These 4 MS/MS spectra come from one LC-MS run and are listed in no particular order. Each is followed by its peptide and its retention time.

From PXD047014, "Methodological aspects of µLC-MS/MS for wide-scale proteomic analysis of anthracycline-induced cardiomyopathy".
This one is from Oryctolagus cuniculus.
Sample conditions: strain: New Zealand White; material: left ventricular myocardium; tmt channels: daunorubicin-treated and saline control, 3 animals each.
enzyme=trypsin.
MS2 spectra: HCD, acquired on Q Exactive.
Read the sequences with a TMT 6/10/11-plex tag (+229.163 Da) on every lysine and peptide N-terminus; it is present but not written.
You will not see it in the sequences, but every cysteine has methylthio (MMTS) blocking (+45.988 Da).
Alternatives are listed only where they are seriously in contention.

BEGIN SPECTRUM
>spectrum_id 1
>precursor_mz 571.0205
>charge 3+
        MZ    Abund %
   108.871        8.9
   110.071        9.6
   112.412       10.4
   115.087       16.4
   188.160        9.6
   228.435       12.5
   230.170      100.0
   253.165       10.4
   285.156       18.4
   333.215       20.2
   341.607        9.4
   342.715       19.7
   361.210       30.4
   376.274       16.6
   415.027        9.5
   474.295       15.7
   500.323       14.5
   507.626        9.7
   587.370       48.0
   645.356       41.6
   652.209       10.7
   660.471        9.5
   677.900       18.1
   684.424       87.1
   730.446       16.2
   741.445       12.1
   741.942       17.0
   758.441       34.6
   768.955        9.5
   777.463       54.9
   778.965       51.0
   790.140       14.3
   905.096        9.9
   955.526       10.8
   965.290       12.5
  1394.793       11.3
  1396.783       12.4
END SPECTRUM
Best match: MLGNLLRPPNK
Match confidence: almost certain, 99%
Fragment matches:
| m/z | ion |
|---|---|
| 376.274 | y1 |
| 587.370 | y3 |
| 684.424 | y4 |
| 342.715 | y4 2+ |
| 361.210 | b1 |
| 474.295 | b2 |
| 645.356 | b4 |
| 758.441 | b5 |
| 333.215 | a1 |
| 730.446 | a5 |
| 285.156 | int(LGN) |
| 230.170 | whole tag |
tR = 69.6 min

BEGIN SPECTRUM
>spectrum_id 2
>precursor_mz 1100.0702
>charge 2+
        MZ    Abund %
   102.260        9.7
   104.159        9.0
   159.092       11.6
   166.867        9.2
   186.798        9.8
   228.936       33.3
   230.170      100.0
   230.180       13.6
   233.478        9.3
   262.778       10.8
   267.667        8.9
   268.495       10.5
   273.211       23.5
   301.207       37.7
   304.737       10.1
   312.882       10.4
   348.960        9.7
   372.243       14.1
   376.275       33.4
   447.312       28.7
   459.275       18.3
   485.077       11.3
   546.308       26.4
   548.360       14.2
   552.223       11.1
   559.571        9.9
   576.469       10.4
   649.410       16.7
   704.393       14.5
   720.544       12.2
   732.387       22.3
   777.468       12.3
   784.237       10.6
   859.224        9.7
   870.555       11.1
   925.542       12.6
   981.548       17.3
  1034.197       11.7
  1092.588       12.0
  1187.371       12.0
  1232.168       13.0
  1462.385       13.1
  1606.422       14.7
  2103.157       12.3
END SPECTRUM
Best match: AASSWLEDEGFGATTAK
Match confidence: almost certain, 99%
Fragment matches:
| m/z | ion |
|---|---|
| 376.275 | y1 |
| 447.312 | y2 |
| 548.360 | y3 |
| 649.410 | y4 |
| 777.468 | y6 |
| 981.548 | y8 |
| 301.207 | b1 |
| 372.243 | b2 |
| 459.275 | b3 |
| 546.308 | b4 |
| 732.387 | b5 |
| 1092.588 | y9-H2O |
| 273.211 | a1 |
| 704.393 | a5 |
| 159.092 | imm W |
| 230.170 | whole tag |
tR = 69.7 min

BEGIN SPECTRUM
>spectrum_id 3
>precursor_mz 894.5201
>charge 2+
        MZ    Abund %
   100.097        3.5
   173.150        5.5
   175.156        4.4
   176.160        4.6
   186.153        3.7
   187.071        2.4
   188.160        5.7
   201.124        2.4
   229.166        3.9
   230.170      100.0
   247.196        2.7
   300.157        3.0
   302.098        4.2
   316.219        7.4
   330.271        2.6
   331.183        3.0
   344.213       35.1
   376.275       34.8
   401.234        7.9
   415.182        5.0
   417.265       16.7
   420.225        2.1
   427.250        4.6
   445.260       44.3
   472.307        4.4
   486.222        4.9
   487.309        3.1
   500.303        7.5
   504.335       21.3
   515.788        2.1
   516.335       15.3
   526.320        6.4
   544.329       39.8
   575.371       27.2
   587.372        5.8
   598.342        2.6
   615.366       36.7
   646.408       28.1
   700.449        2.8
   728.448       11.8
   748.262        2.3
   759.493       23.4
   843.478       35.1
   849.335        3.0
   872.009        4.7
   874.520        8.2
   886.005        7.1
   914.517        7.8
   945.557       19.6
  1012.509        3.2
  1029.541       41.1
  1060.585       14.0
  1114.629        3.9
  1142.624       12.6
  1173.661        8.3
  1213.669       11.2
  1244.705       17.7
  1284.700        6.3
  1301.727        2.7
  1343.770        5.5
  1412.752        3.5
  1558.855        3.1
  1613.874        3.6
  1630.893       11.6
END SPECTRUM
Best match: NTVALDADIAAQK
Match confidence: almost certain, 99%
Fragment matches:
| m/z | ion |
|---|---|
| 376.275 | y1 |
| 504.335 | y2 |
| 575.371 | y3 |
| 646.408 | y4 |
| 759.493 | y5 |
| 874.520 | y6 |
| 945.557 | y7 |
| 1060.585 | y8 |
| 1173.661 | y9 |
| 1244.705 | y10 |
| 1343.770 | y11 |
| 344.213 | b1 |
| 445.260 | b2 |
| 544.329 | b3 |
| 615.366 | b4 |
| 728.448 | b5 |
| 843.478 | b6 |
| 914.517 | b7 |
| 1029.541 | b8 |
| 1142.624 | b9 |
| 1213.669 | b10 |
| 1284.700 | b11 |
| 1412.752 | b12 |
| 487.309 | y2-NH3 |
| 427.250 | b2-H2O |
| 526.320 | b3-H2O |
| 598.342 | b4-NH3 |
| 1012.509 | b8-NH3 |
| 316.219 | a1 |
| 417.265 | a2 |
| 516.335 | a3 |
| 587.372 | a4 |
| 1114.629 | a9 |
| 886.005 | prec-NH3 2+ |
| 187.071 | int(DA) |
| 201.124 | int(TV) |
| 300.157 | int(ALD) |
| 302.098 | int(DAD) |
| 415.182 | int(LDAD) |
| 230.170 | whole tag |
tR = 59.5 min

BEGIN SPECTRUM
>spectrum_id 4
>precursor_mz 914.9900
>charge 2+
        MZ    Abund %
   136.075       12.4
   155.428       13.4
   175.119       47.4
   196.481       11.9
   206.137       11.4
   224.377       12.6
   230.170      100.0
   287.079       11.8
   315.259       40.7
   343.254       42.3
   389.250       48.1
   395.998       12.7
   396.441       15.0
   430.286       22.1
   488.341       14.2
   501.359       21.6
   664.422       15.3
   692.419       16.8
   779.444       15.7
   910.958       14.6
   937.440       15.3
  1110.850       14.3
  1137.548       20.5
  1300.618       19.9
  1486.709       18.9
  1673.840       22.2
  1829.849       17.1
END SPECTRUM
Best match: ISVYSIMGGSTDTLR
Match confidence: almost certain, 99%
Fragment matches:
| m/z | ion |
|---|---|
| 175.119 | y1 |
| 389.250 | y3 |
| 937.440 | y9 |
| 1137.548 | y11 |
| 1300.618 | y12 |
| 1486.709 | y14 |
| 343.254 | b1 |
| 430.286 | b2 |
| 692.419 | b4 |
| 779.444 | b5 |
| 315.259 | a1 |
| 501.359 | a3 |
| 664.422 | a4 |
| 136.075 | imm Y |
| 230.170 | whole tag |
tR = 76.2 min